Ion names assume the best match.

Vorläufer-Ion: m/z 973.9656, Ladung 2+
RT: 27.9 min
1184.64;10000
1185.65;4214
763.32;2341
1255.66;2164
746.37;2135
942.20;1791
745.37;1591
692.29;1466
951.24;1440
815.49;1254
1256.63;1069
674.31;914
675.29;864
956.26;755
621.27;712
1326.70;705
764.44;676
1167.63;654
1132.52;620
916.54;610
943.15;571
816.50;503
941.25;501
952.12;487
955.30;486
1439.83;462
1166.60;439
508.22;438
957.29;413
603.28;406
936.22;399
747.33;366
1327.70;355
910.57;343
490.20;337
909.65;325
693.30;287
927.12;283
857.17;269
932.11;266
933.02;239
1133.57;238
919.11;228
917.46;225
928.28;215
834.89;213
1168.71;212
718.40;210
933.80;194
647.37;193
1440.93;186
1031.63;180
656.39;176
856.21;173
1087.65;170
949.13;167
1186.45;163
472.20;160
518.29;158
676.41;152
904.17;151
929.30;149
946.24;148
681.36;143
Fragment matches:
m/z 518.29: y4
m/z 718.40: y6 +SL
m/z 815.49: y7 +P
m/z 916.54: y8 +T
m/z 1184.64: y11 +PGN
m/z 1255.66: y12 +A
m/z 1326.70: y13 +A
m/z 1439.83: y14 +L
m/z 508.22: b4
m/z 621.27: b5 +L
m/z 692.29: b6 +A
m/z 763.32: b7 +A
m/z 917.46: b9 +PG
m/z 1132.52: b11 +NT
m/z 1166.60: y11-H2O
m/z 1167.63: y11-NH3
m/z 490.20: b4-H2O
m/z 603.28: b5-H2O
m/z 674.31: b6-H2O
m/z 745.37: b7-H2O
m/z 746.37: b7-NH3
m/z 693.30: b6 iso1
m/z 747.33: b7-NH3 iso1
m/z 764.44: b7 iso1
m/z 816.50: y7 iso1
m/z 1133.57: b11 iso1
m/z 1168.71: y11-NH3 iso1
m/z 1185.65: y11 iso1
m/z 1256.63: y12 iso1
m/z 1327.70: y13 iso1
m/z 1440.93: y14 iso1
Peptide call: [+57.0215]-SM[+15.9949]SELAAPGNTPSLDEVR (0.50); SM[+15.9949]SE[+57.0215]LAAPGNTPSLDEVR (0.20)
The site of the modification is ambiguous.

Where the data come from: The sample was taken from Mycobacterium tuberculosis variant bovis BCG. The sample: strain: BCG; material: membrane vesicles; extract: SDS-PAGE in-gel tryptic digest. Proteins were digested with trypsin. The instrument in this experiment was LTQ Orbitrap Velos Pro. Fragment masses are of low resolution, good to about 0.5 m/z.